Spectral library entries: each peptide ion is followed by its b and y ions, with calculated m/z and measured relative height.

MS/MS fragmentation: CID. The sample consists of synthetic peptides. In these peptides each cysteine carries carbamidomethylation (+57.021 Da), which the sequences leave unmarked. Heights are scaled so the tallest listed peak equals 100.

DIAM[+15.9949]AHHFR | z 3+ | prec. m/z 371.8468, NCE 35
[161.597:1] "y2++"
[175.119:1] "y1"
[229.118:7] "b2"
[230.127:1] "y3++"
[298.656:1] "y4++"
[300.155:1] "b3"
[322.187:1] "y2"
[328.147:25] "b6++"
[334.175:14] "y5++"
[396.677:1] "b7++"
[407.693:3] "y6++"
[443.211:100] "y7++"
[447.191:1] "b4"
[459.246:1] "y3"
[470.211:1] "b8++"
[499.753:1] "y8++"
[518.228:1] "b5"
[596.305:1] "y4"
[655.287:1] "b6"
[667.342:1] "y5"
[792.346:1] "b7"

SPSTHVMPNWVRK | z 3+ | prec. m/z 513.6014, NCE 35
[147.113:1] "y1"
[185.092:9] "b2"
[272.124:2] "b3"
[294.684:4] "y4++"
[303.214:4] "y2"
[305.153:5] "b6++"
[370.673:8] "b7++"
[373.172:3] "b4"
[400.232:72] "y6++"
[402.282:17] "y3"
[419.200:3] "b8++"
[465.753:16] "y7++"
[476.221:7] "b9++"
[510.231:1] "b5"
[515.287:1] "y8++"
[569.261:3] "b10++"
[583.816:36] "y9++"
[588.362:18] "y4"
[609.299:15] "b6"
[634.340:45] "y10++"
[677.856:100] "y11++"
[696.846:11] "b12++"
[702.405:8] "y5"
[726.382:9] "y12++"
[740.340:31] "b7"
[799.457:33] "y6"
[837.392:1] "b8"
[930.498:6] "y7"
[951.435:4] "b9"
[1029.566:2] "y8"
[1137.515:1] "b10"
[1166.625:1] "y9"
[1236.583:1] "b11"

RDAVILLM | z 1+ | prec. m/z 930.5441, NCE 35
[263.142:1] "y2"
[272.135:10] "b2"
[343.172:5] "b3"
[376.226:1] "y3"
[442.241:10] "b4"
[489.311:2] "y4"
[555.325:18] "b5"
[588.379:1] "y5"
[659.416:1] "y6"
[668.409:42] "b6"
[774.443:1] "y7"
[781.493:100] "b7"

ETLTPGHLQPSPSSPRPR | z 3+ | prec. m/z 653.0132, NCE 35
[231.098:1] "b2"
[263.166:1] "y4++"
[272.172:1] "y2"
[306.682:1] "y5++"
[344.182:1] "b3"
[350.198:1] "y6++"
[398.725:7] "y7++"
[425.227:1] "b8++"
[428.273:3] "y3"
[442.241:1] "y8++"
[445.229:3] "b4"
[489.256:1] "b9++"
[490.767:15] "y9++"
[525.326:1] "y4"
[537.783:1] "b10++"
[542.282:1] "b5"
[554.797:7] "y10++"
[581.299:2] "b11++"
[611.339:11] "y11++"
[612.358:4] "y5"
[629.825:1] "b12++"
[673.341:1] "b13++"
[679.868:2] "y12++"
[699.390:2] "y6"
[708.379:3] "y13++"
[736.362:1] "b7"
[756.905:100] "y14++"
[765.383:1] "b15++"
[796.442:2] "y7"
[807.429:16] "y15++"
[849.446:1] "b8"
[863.971:13] "y16++"
[883.474:1] "y8"
[891.960:1] "b17++"
[914.495:2] "y17++"
[977.505:2] "b9"
[980.527:1] "y9"
[1074.558:1] "b10"
[1108.586:1] "y10"
[1161.590:1] "b11"
[1345.675:1] "b13"
[1358.729:1] "y12"

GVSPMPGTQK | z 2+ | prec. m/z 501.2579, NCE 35
[147.113:1] "y1"
[157.097:3] "b2"
[244.129:12] "b3"
[275.171:4] "y2"
[331.171:2] "y6++"
[341.182:1] "b4"
[376.219:1] "y3"
[379.697:42] "y7++"
[423.213:100] "y8++"
[433.241:1] "y4"
[472.222:10] "b5"
[472.747:10] "y9++"
[530.293:21] "y5"
[569.275:1] "b6"
[626.297:1] "b7"
[661.334:2] "y6"
[727.344:3] "b8"
[758.387:29] "y7"
[845.419:11] "y8"
[855.403:5] "b9"
[944.487:1] "y9"

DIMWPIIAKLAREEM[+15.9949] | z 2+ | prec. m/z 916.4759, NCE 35
[295.096:1] "y2"
[360.159:14] "b3"
[424.138:1] "y3"
[482.250:3] "y8++"
[538.792:3] "y9++"
[546.238:13] "b4"
[580.240:8] "y4"
[591.341:2] "b10++"
[595.334:3] "y10++"
[643.291:4] "b5"
[643.860:53] "y11++"
[651.277:14] "y5"
[704.910:17] "b12++"
[736.900:24] "y12++"
[756.375:6] "b6"
[764.361:23] "y6"
[769.432:12] "b13++"
[802.420:49] "y13++"
[833.953:41] "b14++"
[858.962:53] "y14++"
[869.459:7] "b7"
[892.456:19] "y7"
[940.496:4] "b8"
[963.493:28] "y8"
[1068.591:3] "b9"
[1076.577:16] "y9"
[1181.675:8] "b10"
[1189.661:7] "y10"
[1252.712:8] "b11"
[1286.714:100] "y11"
[1408.813:13] "b12"
[1472.793:8] "y12"
[1537.856:2] "b13"
[1603.833:2] "y13"
[1666.899:1] "b14"